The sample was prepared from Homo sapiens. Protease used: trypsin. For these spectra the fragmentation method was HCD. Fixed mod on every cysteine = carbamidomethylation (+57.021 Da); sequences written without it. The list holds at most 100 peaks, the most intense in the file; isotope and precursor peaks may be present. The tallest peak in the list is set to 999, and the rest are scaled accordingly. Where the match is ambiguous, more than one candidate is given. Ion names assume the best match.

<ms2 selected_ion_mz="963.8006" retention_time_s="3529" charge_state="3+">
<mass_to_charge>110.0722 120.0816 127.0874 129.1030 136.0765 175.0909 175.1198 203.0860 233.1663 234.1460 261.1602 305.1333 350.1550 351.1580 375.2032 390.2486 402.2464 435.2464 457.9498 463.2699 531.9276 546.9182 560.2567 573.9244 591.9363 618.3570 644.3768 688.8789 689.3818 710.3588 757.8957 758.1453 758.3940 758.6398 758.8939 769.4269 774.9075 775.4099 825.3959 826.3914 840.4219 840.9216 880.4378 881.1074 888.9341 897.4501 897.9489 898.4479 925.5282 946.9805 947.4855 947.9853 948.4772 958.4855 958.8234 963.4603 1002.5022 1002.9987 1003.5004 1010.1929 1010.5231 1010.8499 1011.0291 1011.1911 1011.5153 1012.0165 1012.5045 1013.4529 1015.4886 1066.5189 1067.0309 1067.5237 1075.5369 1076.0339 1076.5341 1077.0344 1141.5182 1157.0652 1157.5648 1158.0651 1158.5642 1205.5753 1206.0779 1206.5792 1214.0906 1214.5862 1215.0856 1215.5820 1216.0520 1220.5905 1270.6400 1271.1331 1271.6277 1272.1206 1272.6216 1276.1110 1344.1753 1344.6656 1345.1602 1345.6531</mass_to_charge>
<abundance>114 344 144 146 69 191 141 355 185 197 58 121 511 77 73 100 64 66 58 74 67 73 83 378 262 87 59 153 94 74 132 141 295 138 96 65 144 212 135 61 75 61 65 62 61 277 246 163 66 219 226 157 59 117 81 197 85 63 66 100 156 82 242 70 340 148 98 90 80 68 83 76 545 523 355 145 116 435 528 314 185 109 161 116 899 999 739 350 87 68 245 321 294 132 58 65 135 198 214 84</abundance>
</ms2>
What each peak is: y(1) +R 175.1198 | y(3) +NL 402.2464 | y(5) +IE 644.3768 | y(6) +M 775.4099 | y(11)++ 688.8789 | y(13)++ +GD 774.9075 | y(14)++ +M 840.4219 | y(15)++ +N 897.4501 | y(16)++ +V 946.9805 | y(17)++ +Q 1011.0291 | y(18)++ +E 1075.5369 | y(19)++ +Y 1157.0652 | y(20)++ +N 1214.0906 | y(21)++ +I 1270.6400 | y(22)++ +F 1344.1753 | b(2) +AM 203.0860 | b(3) +F 350.1550 | y(6)-NH3 758.3940 | y(15)-NH3++ 888.9341 | y(17)-NH3++ 1002.5022 | y(18)-H2O++ 1066.5189 | y(20)-NH3++ 1205.5753 | b(5)-NH3 560.2567 | a(2) 175.0909 | int FI-CO 233.1663 | int FI 261.1602 | int FIN 375.2032 | immonium F 120.0816 | immonium Y 136.0765 | b(3) M+1 351.1580 | y(11)++ M+1 689.3818 | y(14)++ M+1 840.9216 | y(15)++ M+1 897.9489 | y(15)++ M+2 898.4479 | y(16)++ M+1 947.4855 | y(16)++ M+2 947.9853 | y(17)-NH3++ M+1 1002.9987 | y(17)-NH3++ M+2 1003.5004 | y(18)++ M+1 1076.0339 | y(18)++ M+2 1076.5341 | y(18)++ M+3 1077.0344 | y(19)++ M+1 1157.5648 | y(19)++ M+2 1158.0651 | y(19)++ M+3 1158.5642 | y(20)-NH3++ M+1 1206.0779 | y(20)-NH3++ M+2 1206.5792 | y(20)++ M+1 1214.5862 | y(20)++ M+2 1215.0856 | y(20)++ M+3 1215.5820 | y(21)++ M+1 1271.1331 | y(21)++ M+2 1271.6277 | y(21)++ M+3 1272.1206 | y(22)++ M+1 1344.6656 | y(22)++ M+2 1345.1602 | y(22)++ M+3 1345.6531
Proposed peptide: AMFINYEQVNMGDRFGQIMIENLR (0.99)
Modifications: none | Formula: C126H197N35O37S3 | Precursor error: +1.0 ppm | Explained intensity: 72% | Backbone bonds with an ion: 15 of 23 | Protein match: Leucine carboxyl methyltransferase 1 (LCMT1, Q9UIC8) | Taxon: Homo sapiens | Residues whose order the peaks leave open: A1-M2, G12-D13, R14-I18, I20-E21, N22-L23